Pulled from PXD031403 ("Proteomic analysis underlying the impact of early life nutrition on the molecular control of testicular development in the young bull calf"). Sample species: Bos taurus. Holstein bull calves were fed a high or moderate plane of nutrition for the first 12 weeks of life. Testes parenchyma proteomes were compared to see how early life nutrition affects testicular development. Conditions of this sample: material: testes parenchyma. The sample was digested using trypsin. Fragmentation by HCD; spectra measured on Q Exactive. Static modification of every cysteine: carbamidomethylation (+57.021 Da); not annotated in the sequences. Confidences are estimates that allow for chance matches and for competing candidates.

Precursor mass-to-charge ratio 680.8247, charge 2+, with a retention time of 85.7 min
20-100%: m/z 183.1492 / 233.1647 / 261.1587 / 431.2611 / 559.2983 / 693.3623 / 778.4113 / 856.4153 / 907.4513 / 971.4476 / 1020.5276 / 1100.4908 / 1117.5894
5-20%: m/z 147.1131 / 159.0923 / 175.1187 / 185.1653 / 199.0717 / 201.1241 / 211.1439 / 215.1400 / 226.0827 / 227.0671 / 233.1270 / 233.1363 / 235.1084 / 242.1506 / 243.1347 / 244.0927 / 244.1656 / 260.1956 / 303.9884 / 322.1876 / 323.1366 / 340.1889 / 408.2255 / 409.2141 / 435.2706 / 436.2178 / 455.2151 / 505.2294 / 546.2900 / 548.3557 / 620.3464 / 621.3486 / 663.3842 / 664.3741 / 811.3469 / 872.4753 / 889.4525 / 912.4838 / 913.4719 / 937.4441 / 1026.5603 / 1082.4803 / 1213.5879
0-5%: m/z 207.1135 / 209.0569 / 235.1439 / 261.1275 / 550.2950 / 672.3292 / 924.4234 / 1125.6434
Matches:
1) FLEDYFDGNLK [0.99]
Mods: none; Elemental formula: C64H89N13O20; Calculated mass: 1359.6347 Da; Intensity explained: 34%; Protein match: Protein disulfide-isomerase A3 (PDIA3, P38657); Position in protein: 352-362; Protein's organism: Bos taurus; Measured neutral mass: 1359.635 Da; Order taken from the database: G8-N9
Annotation: y1 (147.1131) | a2 (233.1647) | y2 (260.1956) | b2 (261.1587) | y4 (431.2611) | b4 (505.2294) | y5 (546.2900) | y6 (693.3623) | y7 (856.4153) | y8 (971.4476) | y9-H2O (1082.4803) | y9 (1100.4908) | y10 (1213.5879)
Probable co-eluting peptide: ENPIEDDLIFR (2+, m/z 680.84): y1 (175.1187) | b2 (244.0927) | y2 (322.1876) | y3 (435.2706) | y4 (548.3557) | y5 (663.3842) | y6 (778.4113) | y7 (907.4513) | y9 (1117.5894)